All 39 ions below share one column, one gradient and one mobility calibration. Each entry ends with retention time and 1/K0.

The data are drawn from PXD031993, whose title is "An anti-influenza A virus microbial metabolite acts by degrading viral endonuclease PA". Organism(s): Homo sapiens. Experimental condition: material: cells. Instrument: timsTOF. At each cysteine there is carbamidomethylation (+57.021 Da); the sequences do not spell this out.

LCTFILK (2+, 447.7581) RT 46.7 min; 1/K0 = 0.822
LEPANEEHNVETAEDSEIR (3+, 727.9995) RT 25.3 min; 1/K0 = 0.913
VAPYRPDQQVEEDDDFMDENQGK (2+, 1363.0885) RT 38.1 min; 1/K0 = 1.312
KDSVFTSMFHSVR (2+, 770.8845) RT 43.4 min; 1/K0 = 1.048
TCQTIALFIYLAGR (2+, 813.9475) RT 84.6 min; 1/K0 = 1.072
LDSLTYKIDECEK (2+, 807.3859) RT 31.0 min; 1/K0 = 1.107
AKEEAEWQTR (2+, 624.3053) RT 9.3 min; 1/K0 = 0.933
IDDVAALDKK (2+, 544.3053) RT 17.1 min; 1/K0 = 0.914
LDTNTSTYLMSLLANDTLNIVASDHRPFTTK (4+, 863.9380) RT 87.9 min; 1/K0 = 1.021
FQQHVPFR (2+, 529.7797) RT 19.8 min; 1/K0 = 0.884
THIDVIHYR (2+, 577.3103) RT 19.0 min; 1/K0 = 0.928
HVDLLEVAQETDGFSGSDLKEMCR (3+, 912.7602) RT 61.8 min; 1/K0 = 1.091
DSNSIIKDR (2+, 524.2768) RT 10.4 min; 1/K0 = 0.877
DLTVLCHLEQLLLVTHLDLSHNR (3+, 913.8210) RT 89.1 min; 1/K0 = 1.127
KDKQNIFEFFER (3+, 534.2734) RT 55.9 min; 1/K0 = 0.808
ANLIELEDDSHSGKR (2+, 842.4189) RT 23.3 min; 1/K0 = 1.106
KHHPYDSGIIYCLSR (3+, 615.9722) RT 30.2 min; 1/K0 = 0.830
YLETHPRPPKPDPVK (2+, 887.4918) RT 12.6 min; 1/K0 = 1.109
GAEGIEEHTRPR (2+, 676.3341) RT 7.2 min; 1/K0 = 1.000
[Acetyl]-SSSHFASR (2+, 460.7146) RT 8.4 min; 1/K0 = 0.826
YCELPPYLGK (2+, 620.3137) RT 44.8 min; 1/K0 = 0.937
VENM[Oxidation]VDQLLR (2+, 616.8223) RT 38.3 min; 1/K0 = 0.937
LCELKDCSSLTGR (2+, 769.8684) RT 21.6 min; 1/K0 = 1.047
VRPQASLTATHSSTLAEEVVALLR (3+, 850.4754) RT 75.8 min; 1/K0 = 1.007
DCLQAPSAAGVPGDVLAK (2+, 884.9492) RT 50.7 min; 1/K0 = 1.137
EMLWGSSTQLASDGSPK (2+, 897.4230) RT 48.5 min; 1/K0 = 1.151
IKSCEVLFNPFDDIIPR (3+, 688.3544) RT 79.2 min; 1/K0 = 0.901
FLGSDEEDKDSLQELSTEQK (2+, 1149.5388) RT 40.2 min; 1/K0 = 1.239
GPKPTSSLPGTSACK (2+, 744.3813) RT 11.4 min; 1/K0 = 1.012
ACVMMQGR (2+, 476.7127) RT 13.6 min; 1/K0 = 0.814
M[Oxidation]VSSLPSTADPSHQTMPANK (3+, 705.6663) RT 37.9 min; 1/K0 = 0.901
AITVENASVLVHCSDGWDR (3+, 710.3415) RT 52.1 min; 1/K0 = 0.935
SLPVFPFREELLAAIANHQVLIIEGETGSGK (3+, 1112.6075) RT 86.3 min; 1/K0 = 1.276
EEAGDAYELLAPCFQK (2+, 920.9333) RT 63.1 min; 1/K0 = 1.125
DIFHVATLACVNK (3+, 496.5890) RT 56.5 min; 1/K0 = 0.798
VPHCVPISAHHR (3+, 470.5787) RT 7.7 min; 1/K0 = 0.812
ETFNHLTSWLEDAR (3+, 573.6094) RT 59.9 min; 1/K0 = 0.829
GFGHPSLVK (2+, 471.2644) RT 17.7 min; 1/K0 = 0.835
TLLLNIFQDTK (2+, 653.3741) RT 76.4 min; 1/K0 = 0.975